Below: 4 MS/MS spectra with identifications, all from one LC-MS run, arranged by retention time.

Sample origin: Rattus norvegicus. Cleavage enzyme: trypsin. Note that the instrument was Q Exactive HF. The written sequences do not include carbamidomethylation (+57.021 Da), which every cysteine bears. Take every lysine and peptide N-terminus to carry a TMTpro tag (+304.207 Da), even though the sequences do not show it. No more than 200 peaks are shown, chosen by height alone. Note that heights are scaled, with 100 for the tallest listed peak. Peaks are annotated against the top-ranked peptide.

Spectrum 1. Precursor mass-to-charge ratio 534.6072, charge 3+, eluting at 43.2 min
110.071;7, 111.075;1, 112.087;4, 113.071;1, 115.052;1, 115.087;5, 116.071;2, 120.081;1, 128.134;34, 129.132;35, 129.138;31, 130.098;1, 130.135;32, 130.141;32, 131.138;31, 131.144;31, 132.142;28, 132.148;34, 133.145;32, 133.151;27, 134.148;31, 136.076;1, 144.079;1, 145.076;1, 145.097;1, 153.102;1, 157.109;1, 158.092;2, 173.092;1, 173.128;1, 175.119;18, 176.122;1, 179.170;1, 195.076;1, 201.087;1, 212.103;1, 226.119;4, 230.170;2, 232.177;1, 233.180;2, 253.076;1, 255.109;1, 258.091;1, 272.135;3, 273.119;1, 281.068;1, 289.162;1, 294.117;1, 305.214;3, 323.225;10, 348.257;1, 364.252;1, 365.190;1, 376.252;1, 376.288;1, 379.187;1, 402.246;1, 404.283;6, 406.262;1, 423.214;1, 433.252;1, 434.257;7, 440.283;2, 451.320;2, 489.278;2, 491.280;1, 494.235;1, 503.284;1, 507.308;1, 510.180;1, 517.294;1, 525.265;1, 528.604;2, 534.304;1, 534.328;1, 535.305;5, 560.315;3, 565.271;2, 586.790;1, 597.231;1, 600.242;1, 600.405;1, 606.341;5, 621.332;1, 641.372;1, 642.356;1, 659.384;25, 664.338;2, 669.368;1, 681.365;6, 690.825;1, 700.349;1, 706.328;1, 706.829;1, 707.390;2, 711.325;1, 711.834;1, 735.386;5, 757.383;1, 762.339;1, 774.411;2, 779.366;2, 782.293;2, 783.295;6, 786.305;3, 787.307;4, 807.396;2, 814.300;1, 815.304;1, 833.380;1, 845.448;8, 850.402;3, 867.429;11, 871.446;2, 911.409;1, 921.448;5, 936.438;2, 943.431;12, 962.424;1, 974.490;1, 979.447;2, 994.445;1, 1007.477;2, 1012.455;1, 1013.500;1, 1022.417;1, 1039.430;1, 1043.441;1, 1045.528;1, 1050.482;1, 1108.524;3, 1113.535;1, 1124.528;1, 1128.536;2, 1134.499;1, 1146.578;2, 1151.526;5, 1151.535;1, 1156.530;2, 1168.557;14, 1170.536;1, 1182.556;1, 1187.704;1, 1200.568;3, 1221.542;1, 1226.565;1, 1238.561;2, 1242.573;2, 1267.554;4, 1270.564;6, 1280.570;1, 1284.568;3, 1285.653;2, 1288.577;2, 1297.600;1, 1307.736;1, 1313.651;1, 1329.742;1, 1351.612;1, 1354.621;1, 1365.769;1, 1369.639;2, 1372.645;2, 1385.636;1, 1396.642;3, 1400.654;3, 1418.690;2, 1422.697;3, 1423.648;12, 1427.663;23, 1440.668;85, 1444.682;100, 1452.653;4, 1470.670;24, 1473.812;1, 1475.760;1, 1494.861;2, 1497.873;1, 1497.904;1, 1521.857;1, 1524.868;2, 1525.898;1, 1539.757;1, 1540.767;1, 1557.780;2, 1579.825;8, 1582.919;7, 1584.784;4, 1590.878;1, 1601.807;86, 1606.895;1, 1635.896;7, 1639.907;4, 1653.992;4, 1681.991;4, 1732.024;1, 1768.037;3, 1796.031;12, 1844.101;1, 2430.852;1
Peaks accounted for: parent+ (1601.807), reporter (129.132), reporter (128.134), reporter (132.148), reporter (133.145), reporter (130.141), reporter (130.135), reporter (131.144), reporter (129.138), reporter (134.148), reporter (131.138), reporter (132.142), reporter (133.151), y6+ (659.384), y1+ (175.119), y11+ (1168.557), b6+ (943.431), y8+ (845.448), b1+ (434.257), y11-NH3+ (1151.526), b3+ (606.341), imm. R-NH3 (112.087), y2-NH3+ (272.135), b9+ (1200.568), cleaved tag (305.214), y5+ (560.315), y1-NH3+ (158.092), y9-NH3+ (979.447), a10+ (1285.653), y4+ (489.278), parent-H2O+++ (528.604), y7+ (774.411), y10-NH3+ (1050.482), b9-H2O+ (1182.556), y6-NH3+ (642.356), a1+ (406.262), y2+ (289.162), b2-H2O+ (517.294), b10+ (1313.651), a2+ (507.308), b8+ (1113.535), y3+ (402.246), y7-NH3+ (757.383), y1-H2O+ (157.109), y1+ M+1 (176.122), y6-H2O+ (641.372)
Putative IDs:
1. ETAEADVASLNR plus a sodium ion in place of a proton (+21.982 Da), site not determined: fairly high
Observed mass: 1600.800 Da

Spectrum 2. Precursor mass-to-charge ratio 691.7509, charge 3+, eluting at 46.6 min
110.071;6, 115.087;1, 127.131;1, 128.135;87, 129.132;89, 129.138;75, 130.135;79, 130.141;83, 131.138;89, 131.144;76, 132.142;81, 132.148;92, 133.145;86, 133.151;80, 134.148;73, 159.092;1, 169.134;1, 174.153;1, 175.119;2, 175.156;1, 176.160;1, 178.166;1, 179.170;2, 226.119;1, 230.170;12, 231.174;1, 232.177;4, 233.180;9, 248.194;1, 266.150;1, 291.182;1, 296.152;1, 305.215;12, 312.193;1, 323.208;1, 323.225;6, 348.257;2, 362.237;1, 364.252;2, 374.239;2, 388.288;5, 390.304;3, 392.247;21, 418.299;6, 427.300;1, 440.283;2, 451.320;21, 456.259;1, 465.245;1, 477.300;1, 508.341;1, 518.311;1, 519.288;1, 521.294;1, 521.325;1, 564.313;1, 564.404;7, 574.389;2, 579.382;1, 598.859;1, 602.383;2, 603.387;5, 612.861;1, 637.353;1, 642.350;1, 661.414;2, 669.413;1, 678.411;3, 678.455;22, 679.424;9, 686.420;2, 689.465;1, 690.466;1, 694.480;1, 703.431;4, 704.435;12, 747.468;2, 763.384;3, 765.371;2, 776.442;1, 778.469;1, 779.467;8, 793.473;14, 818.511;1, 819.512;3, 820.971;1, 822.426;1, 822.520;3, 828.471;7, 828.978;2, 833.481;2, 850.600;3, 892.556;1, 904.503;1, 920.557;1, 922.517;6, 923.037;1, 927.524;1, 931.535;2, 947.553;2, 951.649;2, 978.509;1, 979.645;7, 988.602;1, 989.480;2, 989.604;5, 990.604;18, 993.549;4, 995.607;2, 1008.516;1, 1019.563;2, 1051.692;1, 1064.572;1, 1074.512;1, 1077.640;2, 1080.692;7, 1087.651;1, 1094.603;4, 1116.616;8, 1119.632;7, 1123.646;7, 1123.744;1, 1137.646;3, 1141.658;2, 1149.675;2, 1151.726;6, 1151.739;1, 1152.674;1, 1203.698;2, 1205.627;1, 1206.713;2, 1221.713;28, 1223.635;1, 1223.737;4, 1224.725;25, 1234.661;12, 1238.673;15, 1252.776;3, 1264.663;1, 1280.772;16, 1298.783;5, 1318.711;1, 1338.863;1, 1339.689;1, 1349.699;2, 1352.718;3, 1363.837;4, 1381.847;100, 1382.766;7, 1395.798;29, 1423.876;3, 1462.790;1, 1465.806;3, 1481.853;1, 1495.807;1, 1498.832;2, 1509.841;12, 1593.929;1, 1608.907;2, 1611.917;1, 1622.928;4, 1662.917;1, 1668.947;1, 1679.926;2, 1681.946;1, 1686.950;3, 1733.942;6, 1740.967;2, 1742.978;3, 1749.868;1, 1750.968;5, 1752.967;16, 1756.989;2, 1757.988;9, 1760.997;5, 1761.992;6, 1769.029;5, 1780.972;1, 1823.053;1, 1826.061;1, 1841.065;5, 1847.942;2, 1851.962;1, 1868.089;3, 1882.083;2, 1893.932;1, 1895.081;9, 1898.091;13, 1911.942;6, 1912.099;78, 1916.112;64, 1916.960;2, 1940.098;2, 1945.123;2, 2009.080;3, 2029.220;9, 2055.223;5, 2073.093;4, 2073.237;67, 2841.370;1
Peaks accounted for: reporter (132.148), reporter (131.138), reporter (129.132), reporter (128.135), reporter (133.145), reporter (130.141), reporter (132.142), reporter (133.151), reporter (130.135), reporter (131.144), reporter (129.138), reporter (134.148), parent+ (2073.237), b7+ (1395.798), y1+ (451.320), b6+ (1280.772), y4+ (793.473), cleaved tag (305.215), b8+ (1509.841), y2+ (564.404), b4+ (1080.692), y9++ (828.471), b3+ (979.645), b1+ (418.299), y5+ (922.517), b5+ (1151.726), b9+ (1622.928), y6+ (993.549), y7+ (1094.603), b2+ (850.600), a6+ (1252.776), a1+ (390.304), y3-NH3+ (661.414), y9++ M+1 (828.978), a3+ (951.649), reporter (127.131), a8+ (1481.853), y8+ (1223.635), y5-H2O+ (904.503), y8-H2O+ (1205.627), y4-NH3+ (776.442)
Putative IDs:
1. LKETAEN[+0.9840]NLK: high
Modifications: deamidation on N7 | Chemical formula: C73[13C]21H160N16[15N]6O28 | From protein: Heat shock protein 105 kDa (Hsph1, Q66HA8) | Observed mass: 2072.231 Da | Residues whose order the peaks leave open: none

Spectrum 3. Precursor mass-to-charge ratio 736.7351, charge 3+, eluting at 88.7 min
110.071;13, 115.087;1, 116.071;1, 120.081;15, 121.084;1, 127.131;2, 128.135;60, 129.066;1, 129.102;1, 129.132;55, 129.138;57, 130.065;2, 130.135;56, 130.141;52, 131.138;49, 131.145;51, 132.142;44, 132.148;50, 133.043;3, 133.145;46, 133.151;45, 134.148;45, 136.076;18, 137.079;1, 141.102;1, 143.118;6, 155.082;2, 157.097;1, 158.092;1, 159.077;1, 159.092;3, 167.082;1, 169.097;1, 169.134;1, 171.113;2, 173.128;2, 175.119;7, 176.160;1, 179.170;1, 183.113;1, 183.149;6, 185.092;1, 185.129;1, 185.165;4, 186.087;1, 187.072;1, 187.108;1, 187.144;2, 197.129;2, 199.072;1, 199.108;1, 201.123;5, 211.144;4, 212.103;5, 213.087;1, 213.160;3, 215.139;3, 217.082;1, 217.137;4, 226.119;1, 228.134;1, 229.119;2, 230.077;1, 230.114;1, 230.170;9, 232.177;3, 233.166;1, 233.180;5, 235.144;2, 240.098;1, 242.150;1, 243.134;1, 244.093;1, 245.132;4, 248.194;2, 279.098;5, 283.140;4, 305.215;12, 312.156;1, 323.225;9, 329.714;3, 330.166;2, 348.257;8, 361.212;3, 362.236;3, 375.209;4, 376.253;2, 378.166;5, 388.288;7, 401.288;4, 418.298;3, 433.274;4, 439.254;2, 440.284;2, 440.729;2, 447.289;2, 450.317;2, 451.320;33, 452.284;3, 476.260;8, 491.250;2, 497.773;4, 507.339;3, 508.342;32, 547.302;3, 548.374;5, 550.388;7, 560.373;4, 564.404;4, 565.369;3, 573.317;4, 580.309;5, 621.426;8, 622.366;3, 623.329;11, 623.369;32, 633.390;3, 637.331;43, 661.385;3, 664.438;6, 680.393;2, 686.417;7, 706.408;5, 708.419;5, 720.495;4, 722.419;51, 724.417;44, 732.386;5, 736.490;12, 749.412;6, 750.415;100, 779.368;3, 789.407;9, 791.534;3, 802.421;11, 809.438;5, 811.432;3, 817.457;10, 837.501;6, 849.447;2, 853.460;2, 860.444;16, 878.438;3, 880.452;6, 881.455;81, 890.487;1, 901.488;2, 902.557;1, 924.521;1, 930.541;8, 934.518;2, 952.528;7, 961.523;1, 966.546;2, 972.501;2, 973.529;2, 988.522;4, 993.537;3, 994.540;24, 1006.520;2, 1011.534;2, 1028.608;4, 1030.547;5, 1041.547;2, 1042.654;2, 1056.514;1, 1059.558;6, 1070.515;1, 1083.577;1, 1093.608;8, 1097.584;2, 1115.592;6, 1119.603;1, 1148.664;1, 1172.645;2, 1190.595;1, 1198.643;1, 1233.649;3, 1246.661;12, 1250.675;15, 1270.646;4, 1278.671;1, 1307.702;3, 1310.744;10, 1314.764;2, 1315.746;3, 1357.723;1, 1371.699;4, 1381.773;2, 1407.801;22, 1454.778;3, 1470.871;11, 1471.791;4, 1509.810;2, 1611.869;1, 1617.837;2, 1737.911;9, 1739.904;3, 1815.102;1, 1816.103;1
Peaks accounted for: b5+ (750.415), b6+ (881.455), reporter (128.135), reporter (129.138), reporter (130.135), reporter (129.132), reporter (130.141), a5+ (722.419), reporter (131.145), reporter (132.148), reporter (131.138), reporter (133.145), reporter (133.151), reporter (134.148), reporter (132.142), y4+ (724.417), b4+ (637.331), y1+ (451.320), y2+ (508.342), y3+ (623.369), b7+ (994.540), imm. Y (136.076), cleaved tag (305.215), b6-CH4SO+ (817.457), b8+ (1093.608), b7-CH4SO+ (930.541), y6+ (952.528), b5-CH4SO+ (686.417), y7+ (1115.592), int(GI-CO) (143.118), y5+ (837.501), int(YD) (279.098), b3+ (580.309), int(DI-CO) (201.123), int(VYD) (378.166), y4-H2O+ (706.408), int(LV-CO) (185.165), int(IM) (245.132), b2+ (433.274), b10+ (1371.699), int(IM-CO) (217.137), int(IT) (215.139), b10-CH4SO+ (1307.702), int(LV) (213.160), b1+ (362.236), int(DI) (229.119), int(IT-CO) (187.144), a7+ (966.546), a6+ (853.460), int(GI) (171.113), int(LVYD) (491.250), int(DIT) (330.166), int(IT-H2O) (197.129), reporter (127.131), y6-H2O+ (934.518), y7-H2O+ (1097.584), int(DIT-H2O) (312.156), y12-NH3+ (1611.869), int(TN[+0.9840]-H2O) (199.072), int(TN[+0.9840]) (217.082), imm. Y M+1 (137.079)
Putative IDs:
1. GAM[+15.9949]GIMLVYDITN[+0.9840]GK: high
Modifications: oxidation on M3 and deamidation on N13 | Chemical formula: C85[13C]14H164N18[15N]4O29S2 | Observed mass: 2207.183 Da | Residues whose order the peaks leave open: none

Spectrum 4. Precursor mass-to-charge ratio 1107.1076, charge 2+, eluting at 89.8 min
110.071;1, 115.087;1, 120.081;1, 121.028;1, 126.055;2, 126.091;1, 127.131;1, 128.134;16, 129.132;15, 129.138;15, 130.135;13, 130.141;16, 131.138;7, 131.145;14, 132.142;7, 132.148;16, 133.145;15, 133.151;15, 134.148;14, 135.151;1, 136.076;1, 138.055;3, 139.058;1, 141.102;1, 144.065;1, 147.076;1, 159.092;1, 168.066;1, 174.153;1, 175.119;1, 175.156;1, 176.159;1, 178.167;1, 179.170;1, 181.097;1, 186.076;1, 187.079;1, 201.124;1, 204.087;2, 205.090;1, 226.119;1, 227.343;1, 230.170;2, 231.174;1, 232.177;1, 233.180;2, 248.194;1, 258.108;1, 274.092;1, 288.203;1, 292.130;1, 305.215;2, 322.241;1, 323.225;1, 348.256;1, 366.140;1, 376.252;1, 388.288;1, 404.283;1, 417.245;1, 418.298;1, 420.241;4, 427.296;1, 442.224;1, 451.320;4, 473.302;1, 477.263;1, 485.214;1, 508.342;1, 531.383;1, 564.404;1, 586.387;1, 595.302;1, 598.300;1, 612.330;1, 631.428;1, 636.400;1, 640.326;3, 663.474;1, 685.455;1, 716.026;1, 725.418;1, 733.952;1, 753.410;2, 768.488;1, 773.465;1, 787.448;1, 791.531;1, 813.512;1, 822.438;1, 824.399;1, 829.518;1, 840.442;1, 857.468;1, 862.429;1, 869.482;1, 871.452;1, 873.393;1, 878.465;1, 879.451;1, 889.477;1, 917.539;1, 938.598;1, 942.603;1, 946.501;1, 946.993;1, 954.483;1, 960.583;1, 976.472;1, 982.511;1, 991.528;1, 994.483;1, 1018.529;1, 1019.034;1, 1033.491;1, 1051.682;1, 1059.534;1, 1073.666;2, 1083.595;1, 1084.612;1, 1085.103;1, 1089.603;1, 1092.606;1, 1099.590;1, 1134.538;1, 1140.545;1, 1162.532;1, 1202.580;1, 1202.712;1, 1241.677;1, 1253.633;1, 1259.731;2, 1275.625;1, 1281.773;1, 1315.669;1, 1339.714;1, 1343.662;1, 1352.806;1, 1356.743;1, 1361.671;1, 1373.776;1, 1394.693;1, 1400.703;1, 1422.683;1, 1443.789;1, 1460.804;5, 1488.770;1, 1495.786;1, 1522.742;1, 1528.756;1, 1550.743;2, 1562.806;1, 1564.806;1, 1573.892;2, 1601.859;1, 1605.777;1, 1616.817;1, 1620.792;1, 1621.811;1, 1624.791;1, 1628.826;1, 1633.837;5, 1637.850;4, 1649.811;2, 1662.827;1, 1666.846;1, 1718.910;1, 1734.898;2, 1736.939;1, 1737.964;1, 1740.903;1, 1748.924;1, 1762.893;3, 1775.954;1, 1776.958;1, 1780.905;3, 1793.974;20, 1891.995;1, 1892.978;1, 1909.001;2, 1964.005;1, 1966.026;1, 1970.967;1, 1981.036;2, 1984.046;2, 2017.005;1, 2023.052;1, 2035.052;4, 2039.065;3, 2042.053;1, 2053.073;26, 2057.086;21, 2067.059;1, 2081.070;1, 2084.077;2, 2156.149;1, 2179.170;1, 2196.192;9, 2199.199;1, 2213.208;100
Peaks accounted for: parent+ (2213.208), y13+ (1793.974), reporter (130.141), reporter (132.148), reporter (128.134), reporter (133.145), reporter (133.151), reporter (129.132), reporter (129.138), reporter (131.145), reporter (134.148), reporter (130.135), reporter (131.138), reporter (132.142), y10+ (1460.804), b1+ (420.241), y1+ (451.320), b3+ (640.326), b13+ (1762.893), b11+ (1550.743), y11+ (1573.892), b12+ (1649.811), a13+ (1734.898), cleaved tag (305.215), b4+ (753.410), y8+ (1259.731), y9+ (1373.776), y2+ (564.404), a12+ (1621.811), a3+ (612.330), b8+ (1162.532), b2+ (477.263), imm. F (120.081), b5+ (840.442), a11+ (1522.742), y3+ (663.474), a10+ (1394.693), imm. Y (136.076), y13-NH3+ (1776.958), a8+ (1134.538), a4+ (725.418), b6+ (954.483), b10+ (1422.683), y7+ (1202.712), y9-NH3+ (1356.743), y5+ (938.598), y13-H2O+ (1775.954), y6+ (1051.682), b9+ (1275.625), y12+ (1736.939), y4+ (791.531), b7-NH3+ (994.483), reporter (127.131), y10-NH3+ (1443.789), reporter (135.151), b5-H2O+ (822.438), y11++ (787.448)
Putative IDs:
1. DGYISNGELFQVLK + a sodium ion in place of a proton (+21.982 Da) (site open): fairly high
Observed mass: 2212.201 Da